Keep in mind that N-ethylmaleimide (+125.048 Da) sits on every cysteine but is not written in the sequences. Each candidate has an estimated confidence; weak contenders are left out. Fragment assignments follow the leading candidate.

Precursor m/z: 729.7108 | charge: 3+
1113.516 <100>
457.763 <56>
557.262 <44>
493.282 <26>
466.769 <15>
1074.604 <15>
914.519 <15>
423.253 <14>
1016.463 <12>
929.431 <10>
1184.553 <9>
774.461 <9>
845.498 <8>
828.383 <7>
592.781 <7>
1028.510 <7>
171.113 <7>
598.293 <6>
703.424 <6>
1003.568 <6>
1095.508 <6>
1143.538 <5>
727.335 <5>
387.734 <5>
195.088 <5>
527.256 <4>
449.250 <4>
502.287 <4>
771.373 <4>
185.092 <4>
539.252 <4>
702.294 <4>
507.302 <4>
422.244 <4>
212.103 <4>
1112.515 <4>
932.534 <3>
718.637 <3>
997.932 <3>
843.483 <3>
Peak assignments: 1113.516 [y10], 457.763 [b10-H2O(2+)], 557.262 [y10(2+)], 493.282 [b11-H2O(2+)], 466.769 [b10(2+)], 1074.604 [b12], 914.519 [b10-H2O], 423.253 [b9(2+)], 1016.463 [y9], 929.431 [y8], 1184.553 [y11], 774.461 [b8], 845.498 [b9], 828.383 [y7], 592.781 [y11(2+)], 171.113 [b2], 598.293 [y5], 703.424 [b7], 1003.568 [b11], 1095.508 [y10-H2O], 727.335 [y6], 387.734 [b8(2+)], 527.256 [y4], 502.287 [b11(2+)], 185.092 [int(PS)], 507.302 [b5], 932.534 [b10]
Candidate peptides:
1. VAEK[Label:13C(6)15N(2)]APVAASAAPSTTEADQEK[Label:13C(6)15N(2)], confident
Modified residues: a heavy SILAC label on K4 and a heavy SILAC label on K22
Monoisotopic mass: 2186.1038 Da
Bond coverage: 14 of 21
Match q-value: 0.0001
Residues whose order the peaks leave open: V1-A2, E3-A5, P6-V7, D19-K22

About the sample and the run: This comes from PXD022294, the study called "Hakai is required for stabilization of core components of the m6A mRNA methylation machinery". Sample: Drosophila melanogaster. Sample details: strain: S2R+; material: cells; silac mix: Hakai knockdown (heavy) vs lacZ control knockdown (light), forward. enzyme=trypsin. Instrument and fragmentation method: Q Exactive Plus, HCD.